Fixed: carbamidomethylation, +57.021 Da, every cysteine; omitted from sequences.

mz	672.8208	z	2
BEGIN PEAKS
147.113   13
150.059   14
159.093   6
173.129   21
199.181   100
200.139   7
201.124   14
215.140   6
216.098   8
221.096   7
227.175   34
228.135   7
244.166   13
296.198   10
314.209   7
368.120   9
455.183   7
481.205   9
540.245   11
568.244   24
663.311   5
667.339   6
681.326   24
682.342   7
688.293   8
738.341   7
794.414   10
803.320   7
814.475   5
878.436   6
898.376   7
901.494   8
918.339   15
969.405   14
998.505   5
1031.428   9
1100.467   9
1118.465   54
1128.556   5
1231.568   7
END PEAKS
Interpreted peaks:
y1 +M 150.059
y2 +A 221.096
y6 688.293
y7 +D 803.320
y8 +D 918.339
y9 +I 1031.428
y10 +S 1118.465
b2 +LL 227.175
b3 +S 314.209
b7 794.414
b3-H2O 296.198
a2 199.181
int. LS-CO 173.129
int. LS 201.124
int. DDH 368.120
int. IDDH 481.205
Putative peptide: LLSIDDHIGCAM
Reliability: 99%
PTMs: only the fixed ones | Elemental formula: C56H93N15O19S2 | Calculated mass: 1343.6214 Da | Error: +4.2 ppm | Matched intensity: 60% | Bonds covered: 8 of 11 | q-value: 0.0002 | Observed mass: 1343.627 Da | Peptide ends: one end was not made by the enzyme | Residues the ladder does not order: I8-C10

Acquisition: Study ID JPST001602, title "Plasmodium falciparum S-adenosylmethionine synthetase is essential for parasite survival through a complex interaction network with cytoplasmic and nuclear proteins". Experimental condition: organism: Plasmodium falciparum; strain: NF54; extract: streptavidin pull-down of biotinylated proteins; method: nanoLC-MS/MS Orbitrap Exploris 480 DDA positive mode. The peptides come from proteins digested with trypsin. Which fragmentation method? HCD.